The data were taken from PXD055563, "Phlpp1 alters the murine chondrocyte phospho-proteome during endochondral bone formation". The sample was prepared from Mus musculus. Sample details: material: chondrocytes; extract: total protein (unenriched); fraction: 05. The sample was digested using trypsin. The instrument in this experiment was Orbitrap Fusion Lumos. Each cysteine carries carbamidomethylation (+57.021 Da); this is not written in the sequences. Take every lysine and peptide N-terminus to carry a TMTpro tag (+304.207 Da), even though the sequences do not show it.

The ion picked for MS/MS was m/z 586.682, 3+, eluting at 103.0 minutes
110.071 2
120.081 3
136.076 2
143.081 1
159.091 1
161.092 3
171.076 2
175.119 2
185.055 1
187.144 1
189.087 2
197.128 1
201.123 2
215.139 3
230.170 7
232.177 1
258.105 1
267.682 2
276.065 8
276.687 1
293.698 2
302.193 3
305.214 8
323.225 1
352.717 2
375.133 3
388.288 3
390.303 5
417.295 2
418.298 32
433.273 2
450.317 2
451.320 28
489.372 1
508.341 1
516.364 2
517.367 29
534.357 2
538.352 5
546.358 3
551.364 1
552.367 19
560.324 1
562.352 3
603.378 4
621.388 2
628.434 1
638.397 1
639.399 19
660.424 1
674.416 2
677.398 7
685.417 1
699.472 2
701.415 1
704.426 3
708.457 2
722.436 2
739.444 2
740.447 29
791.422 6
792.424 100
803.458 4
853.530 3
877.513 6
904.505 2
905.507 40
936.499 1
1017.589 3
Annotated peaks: y1 = 451.320, y2 = 552.367, y2++ = 276.687, y3 = 639.399, y4 = 740.447, y5 = 853.530, b1 = 418.298, b2 = 517.367, b3 = 677.398, b4 = 792.424, b5 = 905.507, y2-H2O = 534.357, y2-H2O++ = 267.682, y3-H2O = 621.388, y4-H2O = 722.436, a1 = 390.303, a2 = 489.372, a5 = 877.513, int. TS-CO = 161.092, int. TS-H2O = 171.076, int. IT-CO = 187.144, int. TS = 189.087, int. IT-H2O = 197.128, int. IT = 215.139, int. CD = 276.065, int. VCD = 375.133, cleaved tag = 305.214
Sequences that fit:
- LVCDLITSTK | high
Modified residues: only the fixed ones | Intensity explained: 79% | Backbone bonds with an ion: 9 of 9 | Taxon: Mus musculus | Neutral mass: 1757.024 Da